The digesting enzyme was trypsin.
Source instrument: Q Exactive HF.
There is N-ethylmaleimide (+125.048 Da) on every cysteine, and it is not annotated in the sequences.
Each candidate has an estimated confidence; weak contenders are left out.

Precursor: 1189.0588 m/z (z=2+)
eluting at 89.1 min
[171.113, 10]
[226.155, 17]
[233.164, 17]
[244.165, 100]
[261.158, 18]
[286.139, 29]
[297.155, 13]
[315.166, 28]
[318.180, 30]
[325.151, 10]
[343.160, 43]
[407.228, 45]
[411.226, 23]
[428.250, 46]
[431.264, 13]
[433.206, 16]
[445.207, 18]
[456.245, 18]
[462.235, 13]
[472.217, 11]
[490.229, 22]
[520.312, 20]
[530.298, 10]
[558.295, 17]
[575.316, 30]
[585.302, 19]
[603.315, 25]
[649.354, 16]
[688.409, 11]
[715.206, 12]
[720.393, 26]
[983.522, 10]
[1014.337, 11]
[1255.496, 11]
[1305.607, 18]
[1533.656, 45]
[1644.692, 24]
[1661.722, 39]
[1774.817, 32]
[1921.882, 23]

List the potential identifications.
1. LGDGLFLQCCEEVAELYPK, 0.99

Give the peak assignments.
171.113 b2; 226.155 y2-18; 233.164 internal LF-28; 244.165 y2; 261.158 internal LF; 286.139 b3; 315.166 a4; 318.180 internal GLF; 325.151 b4-18; 343.160 b4; 407.228 y3; 428.250 a5; 431.264 internal GLFL; 433.206 internal DGLF; 456.245 b5; 520.312 y4; 575.316 a6; 585.302 b6-18; 603.315 b6; 649.354 y5; 715.206 internal CCEE; 720.393 y6; 1305.607 y10; 1533.656 y11; 1644.692 y12-17; 1661.722 y12; 1921.882 y14

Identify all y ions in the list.
y2, y3, y4, y5, y6, y10, y11, y12 and y14.

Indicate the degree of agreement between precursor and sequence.
The calculated m/z comes out at 1189.0582, for an error of +0.5 ppm.

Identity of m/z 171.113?
The identity of the m/z 171.113 peak is b2: the first 2 residues (LG), charge 1+.